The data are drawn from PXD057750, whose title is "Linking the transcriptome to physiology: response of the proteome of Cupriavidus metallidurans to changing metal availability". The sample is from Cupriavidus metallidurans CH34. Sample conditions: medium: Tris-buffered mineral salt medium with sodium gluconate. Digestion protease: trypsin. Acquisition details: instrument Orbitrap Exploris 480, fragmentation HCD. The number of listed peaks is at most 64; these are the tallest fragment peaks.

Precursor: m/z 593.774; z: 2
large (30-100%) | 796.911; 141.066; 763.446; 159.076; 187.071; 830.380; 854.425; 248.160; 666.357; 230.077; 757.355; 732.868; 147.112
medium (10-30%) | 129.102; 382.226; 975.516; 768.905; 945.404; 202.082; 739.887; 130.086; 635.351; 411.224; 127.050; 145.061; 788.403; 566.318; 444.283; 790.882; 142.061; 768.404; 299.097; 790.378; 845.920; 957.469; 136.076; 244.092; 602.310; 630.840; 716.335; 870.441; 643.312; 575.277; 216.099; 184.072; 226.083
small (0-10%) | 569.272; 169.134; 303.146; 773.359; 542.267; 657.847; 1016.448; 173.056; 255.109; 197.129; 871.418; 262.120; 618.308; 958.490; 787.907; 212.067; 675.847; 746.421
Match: (cam)-DGSINTMYTK
Confidence: moderate
Next best: D(cam)GSINTMYTK - very low
Localization is not certain.
Source protein: Glutamate and aspartate transporter subunit periplasmic-binding component of ABC superfamily (gltI, Q1LRE1)
Fragment annotation (first sequence): 147.112 = y1 +K, 248.160 = y2 +T, 411.224 = y3 +Y, 542.267 = y4 +M, 643.312 = y5 +T, 757.355 = y6 +N, 870.441 = y7 +I, 957.469 = y8 +S, 173.056 = b1 +(cam)-D, 230.077 = b2 +G, 129.102 = y1-18, 130.086 = y1-17, 212.067 = b2-18, 299.097 = b3-18, 145.061 = a1, 202.082 = a2, 136.076 = Imm-Y